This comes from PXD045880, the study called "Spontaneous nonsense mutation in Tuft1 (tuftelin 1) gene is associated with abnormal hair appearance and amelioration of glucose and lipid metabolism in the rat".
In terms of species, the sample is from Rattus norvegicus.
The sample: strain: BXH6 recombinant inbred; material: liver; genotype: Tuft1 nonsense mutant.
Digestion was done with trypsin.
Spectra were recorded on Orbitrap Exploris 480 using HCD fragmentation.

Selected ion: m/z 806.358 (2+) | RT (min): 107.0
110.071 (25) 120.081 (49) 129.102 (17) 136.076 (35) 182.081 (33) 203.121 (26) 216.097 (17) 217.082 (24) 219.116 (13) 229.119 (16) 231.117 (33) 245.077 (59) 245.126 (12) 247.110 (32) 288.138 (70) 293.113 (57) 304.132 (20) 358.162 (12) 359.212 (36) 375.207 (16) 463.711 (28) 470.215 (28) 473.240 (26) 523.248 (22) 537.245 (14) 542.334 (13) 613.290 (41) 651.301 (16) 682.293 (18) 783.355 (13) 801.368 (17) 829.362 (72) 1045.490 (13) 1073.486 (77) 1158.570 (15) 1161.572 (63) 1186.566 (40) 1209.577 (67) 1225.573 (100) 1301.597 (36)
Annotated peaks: H immonium at 110.071, F immonium at 120.081, Y immonium at 136.076, y1 at 182.081, DE-CO internal at 217.082, LD internal at 229.119, DE internal at 245.077, y2-H2O at 293.113, LDE internal at 358.162, b8^2+ at 463.711, b4 at 470.215, PFLD internal at 473.240, b9^2+ at 537.245, b11^2+ at 651.301, b6 at 682.293, y6 at 783.355, a7 at 801.368, b7 at 829.362, a9 at 1045.490, b9 at 1073.486, a10 at 1158.570, b10 at 1186.566, b11 at 1301.597
Leading candidate: FQGHPDFPFLDEY, 0.99
Mods: none | Chemical formula: C78H98N16O22 | Calculated mass: 1610.7042 Da | Share of listed intensity explained: 55% | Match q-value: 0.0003